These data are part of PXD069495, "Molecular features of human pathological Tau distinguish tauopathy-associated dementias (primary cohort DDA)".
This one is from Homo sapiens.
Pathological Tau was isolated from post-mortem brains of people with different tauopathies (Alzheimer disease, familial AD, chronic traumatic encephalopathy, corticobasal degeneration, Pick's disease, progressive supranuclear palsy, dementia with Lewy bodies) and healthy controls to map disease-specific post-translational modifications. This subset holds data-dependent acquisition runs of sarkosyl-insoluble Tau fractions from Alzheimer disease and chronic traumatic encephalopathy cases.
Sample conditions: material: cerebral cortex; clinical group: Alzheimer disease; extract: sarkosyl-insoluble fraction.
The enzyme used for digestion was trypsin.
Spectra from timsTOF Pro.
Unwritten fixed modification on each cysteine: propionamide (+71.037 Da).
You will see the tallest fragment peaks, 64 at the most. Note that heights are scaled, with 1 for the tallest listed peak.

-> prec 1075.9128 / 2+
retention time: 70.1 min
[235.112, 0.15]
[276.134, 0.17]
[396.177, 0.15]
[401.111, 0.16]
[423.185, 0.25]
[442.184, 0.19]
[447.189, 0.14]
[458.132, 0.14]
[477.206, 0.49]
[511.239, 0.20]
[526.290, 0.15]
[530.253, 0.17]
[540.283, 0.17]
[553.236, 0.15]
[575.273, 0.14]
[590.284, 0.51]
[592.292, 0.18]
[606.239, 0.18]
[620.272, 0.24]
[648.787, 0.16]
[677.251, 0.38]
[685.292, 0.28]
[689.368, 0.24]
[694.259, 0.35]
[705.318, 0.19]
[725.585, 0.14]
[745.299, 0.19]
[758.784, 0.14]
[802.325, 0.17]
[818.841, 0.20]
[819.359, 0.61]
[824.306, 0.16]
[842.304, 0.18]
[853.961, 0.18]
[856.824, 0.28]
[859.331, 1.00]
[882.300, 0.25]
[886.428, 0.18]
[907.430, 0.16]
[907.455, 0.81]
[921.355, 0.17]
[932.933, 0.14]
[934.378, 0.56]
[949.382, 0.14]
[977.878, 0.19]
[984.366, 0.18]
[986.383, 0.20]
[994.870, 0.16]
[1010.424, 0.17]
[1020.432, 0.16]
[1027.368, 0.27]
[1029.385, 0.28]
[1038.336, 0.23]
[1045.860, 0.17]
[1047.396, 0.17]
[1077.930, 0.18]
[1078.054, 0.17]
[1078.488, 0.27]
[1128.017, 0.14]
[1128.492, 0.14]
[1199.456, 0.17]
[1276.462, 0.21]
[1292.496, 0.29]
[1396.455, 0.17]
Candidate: VM(ox)ETLDNDGDGECDFQEF
Assignment confidence: 0.80
Precursor neutral mass: 2149.811 Da
Marked peaks: 423.185 = y3, 477.206 = b4, 526.290 = b5-CH4SO, 553.236 = y4-NH3, 590.284 = b5, 685.292 = y5, 705.318 = b6, 802.325 = b7-NH3, 819.359 = b7, 842.304 = y6-NH3, 859.331 = y6, 934.378 = b8, 1027.368 = y8-H2O, 1292.496 = b12